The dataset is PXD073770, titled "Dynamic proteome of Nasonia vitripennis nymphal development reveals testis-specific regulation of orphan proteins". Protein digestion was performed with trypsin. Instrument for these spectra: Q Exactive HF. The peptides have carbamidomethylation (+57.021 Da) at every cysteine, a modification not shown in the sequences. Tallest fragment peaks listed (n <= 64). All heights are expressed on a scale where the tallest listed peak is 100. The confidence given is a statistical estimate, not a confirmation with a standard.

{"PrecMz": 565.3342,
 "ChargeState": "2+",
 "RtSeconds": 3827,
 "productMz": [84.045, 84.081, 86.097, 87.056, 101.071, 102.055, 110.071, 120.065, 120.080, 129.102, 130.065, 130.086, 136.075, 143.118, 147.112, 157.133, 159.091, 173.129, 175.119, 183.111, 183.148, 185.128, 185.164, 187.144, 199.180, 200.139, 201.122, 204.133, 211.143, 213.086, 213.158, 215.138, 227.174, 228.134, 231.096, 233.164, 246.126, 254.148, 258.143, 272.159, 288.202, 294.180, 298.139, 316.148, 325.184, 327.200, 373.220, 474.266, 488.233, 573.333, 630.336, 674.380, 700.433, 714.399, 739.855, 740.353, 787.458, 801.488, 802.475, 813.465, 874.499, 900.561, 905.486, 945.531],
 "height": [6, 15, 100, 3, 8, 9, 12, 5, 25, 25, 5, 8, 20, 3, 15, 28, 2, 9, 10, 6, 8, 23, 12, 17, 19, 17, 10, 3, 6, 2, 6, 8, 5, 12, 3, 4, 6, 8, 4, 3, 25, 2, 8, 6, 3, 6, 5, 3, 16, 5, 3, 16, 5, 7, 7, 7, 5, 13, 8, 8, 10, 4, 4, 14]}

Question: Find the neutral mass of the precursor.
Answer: 1128.654 Da, from (m/z − 1.00728) × 2.

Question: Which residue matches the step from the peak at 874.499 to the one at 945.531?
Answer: That is a gap of 71.032, so it matches alanine (A) (residue mass 71.037).

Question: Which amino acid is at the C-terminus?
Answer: R, that is, arginine.

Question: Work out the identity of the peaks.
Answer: 175.119 y1 | 288.202 y2 | 474.266 y4 | 573.333 y5 | 674.380 y6 | 787.458 y7 | 874.499 y8 | 945.531 y9 | 185.128 b2 | 325.184 b4-H2O | 157.133 a2 | 254.148 int LAS-H2O | 272.159 int LAS | 86.097 immonium L/I

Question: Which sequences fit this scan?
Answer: ALASLTVADLR
Confidence: 0.99
Next best: -
Probably mixed in: DSIVLLPDEK (2+, m/z 564.81): 147.112 y1 | 316.148 b3 | 488.233 y4 | 714.399 y6 | 813.465 y7